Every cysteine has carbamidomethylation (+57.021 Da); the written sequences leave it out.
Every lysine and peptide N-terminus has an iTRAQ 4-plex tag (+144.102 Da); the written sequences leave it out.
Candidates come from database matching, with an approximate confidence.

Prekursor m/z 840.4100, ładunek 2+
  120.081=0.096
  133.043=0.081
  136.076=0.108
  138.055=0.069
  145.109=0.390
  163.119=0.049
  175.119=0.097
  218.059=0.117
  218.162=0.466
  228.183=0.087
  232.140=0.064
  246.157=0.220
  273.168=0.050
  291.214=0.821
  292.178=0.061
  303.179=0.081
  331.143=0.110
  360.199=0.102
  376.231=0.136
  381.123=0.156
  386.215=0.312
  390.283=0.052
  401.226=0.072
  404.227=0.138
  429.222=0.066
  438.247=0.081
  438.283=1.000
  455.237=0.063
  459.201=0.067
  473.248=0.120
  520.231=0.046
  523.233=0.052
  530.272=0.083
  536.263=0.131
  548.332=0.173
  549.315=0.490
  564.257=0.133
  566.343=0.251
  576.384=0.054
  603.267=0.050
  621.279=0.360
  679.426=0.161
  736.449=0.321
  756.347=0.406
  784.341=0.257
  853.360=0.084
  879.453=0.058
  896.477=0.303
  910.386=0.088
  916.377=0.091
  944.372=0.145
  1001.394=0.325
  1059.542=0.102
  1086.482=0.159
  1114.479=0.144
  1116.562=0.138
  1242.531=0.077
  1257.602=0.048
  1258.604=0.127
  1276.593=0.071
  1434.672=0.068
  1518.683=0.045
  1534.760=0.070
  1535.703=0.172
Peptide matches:
1. TGTCGYCGLQFK (99%)
Monoisotopic mass: 1678.8051 Da
Precursor error: +0.2 ppm
Share of listed intensity explained: 83%
Cleavages seen: 11 of 11
Organism: Mus musculus
Measured neutral mass: 1678.805 Da
Order not fixed by the main ion series: none
Peaks accounted for:
  120.081=0.096 = Imm-F
  133.043=0.081 = Imm-C(cam)
  136.076=0.108 = Imm-Y
  138.055=0.069 = n/a
  145.109=0.390 = cleaved tag
  163.119=0.049 = n/a
  175.119=0.097 = n/a
  218.059=0.117 = internal-CG
  218.162=0.466 = a1
  228.183=0.087 = n/a
  232.140=0.064 = n/a
  246.157=0.220 = b1
  273.168=0.050 = n/a
  291.214=0.821 = y1
  292.178=0.061 = n/a
  303.179=0.081 = b2
  331.143=0.110 = internal-CGL
  360.199=0.102 = n/a
  376.231=0.136 = a3
  381.123=0.156 = internal-CGY
  386.215=0.312 = b3-18
  390.283=0.052 = n/a
  401.226=0.072 = n/a
  404.227=0.138 = b3
  429.222=0.066 = n/a
  438.247=0.081 = n/a
  438.283=1.000 = y2
  455.237=0.063 = n/a
  459.201=0.067 = internal-CGLQ
  473.248=0.120 = n/a
  520.231=0.046 = n/a
  523.233=0.052 = n/a
  530.272=0.083 = y7^2
  536.263=0.131 = a4
  548.332=0.173 = y3-18
  549.315=0.490 = y3-17
  564.257=0.133 = b4
  566.343=0.251 = y3
  576.384=0.054 = n/a
  603.267=0.050 = b5-18
  621.279=0.360 = b5
  679.426=0.161 = y4
  736.449=0.321 = y5
  756.347=0.406 = a6
  784.341=0.257 = b6
  853.360=0.084 = n/a
  879.453=0.058 = y6-17
  896.477=0.303 = y6
  910.386=0.088 = n/a
  916.377=0.091 = a7
  944.372=0.145 = b7
  1001.394=0.325 = b8
  1059.542=0.102 = y7
  1086.482=0.159 = a9
  1114.479=0.144 = b9
  1116.562=0.138 = y8
  1242.531=0.077 = b10
  1257.602=0.048 = n/a
  1258.604=0.127 = n/a
  1276.593=0.071 = y9
  1434.672=0.068 = y11
  1518.683=0.045 = n/a
  1534.760=0.070 = n/a
  1535.703=0.172 = n/a

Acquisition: The biological source of the sample is Mus musculus. The digestion used trypsin. Instrument for these spectra: Q Exactive.